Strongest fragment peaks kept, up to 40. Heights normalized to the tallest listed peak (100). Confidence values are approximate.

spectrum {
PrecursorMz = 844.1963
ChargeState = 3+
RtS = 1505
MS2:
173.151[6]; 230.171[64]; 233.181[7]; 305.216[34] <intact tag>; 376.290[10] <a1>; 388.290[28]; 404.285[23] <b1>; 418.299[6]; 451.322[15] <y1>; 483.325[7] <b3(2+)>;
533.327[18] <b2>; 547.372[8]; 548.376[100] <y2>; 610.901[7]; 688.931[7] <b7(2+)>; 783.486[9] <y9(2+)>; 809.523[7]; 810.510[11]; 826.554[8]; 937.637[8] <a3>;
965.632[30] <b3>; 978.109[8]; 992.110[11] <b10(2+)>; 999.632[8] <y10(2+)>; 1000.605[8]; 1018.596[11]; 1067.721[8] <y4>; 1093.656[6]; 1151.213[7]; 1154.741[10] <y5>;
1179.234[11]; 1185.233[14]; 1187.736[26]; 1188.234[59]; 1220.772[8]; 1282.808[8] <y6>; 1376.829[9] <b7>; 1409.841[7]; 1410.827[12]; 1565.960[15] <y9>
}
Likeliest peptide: (tmtpro)-VEK(tmtpro)PSVQSSK(tmtpro)PK(tmtpro)
Confidence: near certain, 99%
Lower-ranked matches: none in contention
Modifications: a TMTpro tag on the N-terminus, a TMTpro tag on K3, a TMTpro tag on K10 and a TMTpro tag on K12; Calculated mass: 2529.5636 Da; Error: +1.4 ppm; Share of listed intensity explained: 50%; Bond coverage: 8 of 11; Source protein: Microtubule-associated protein 6 (Map6, Q7TSJ2); Location: 503-514; Taxon: Mus musculus; Order taken from the database: P4-V6, S9-K10

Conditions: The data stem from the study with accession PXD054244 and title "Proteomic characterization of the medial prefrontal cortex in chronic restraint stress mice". Organism of origin: Mus musculus. Conditions of this sample: material: medial prefrontal cortex. Digestion enzyme: trypsin. These spectra were measured on Orbitrap Fusion Lumos.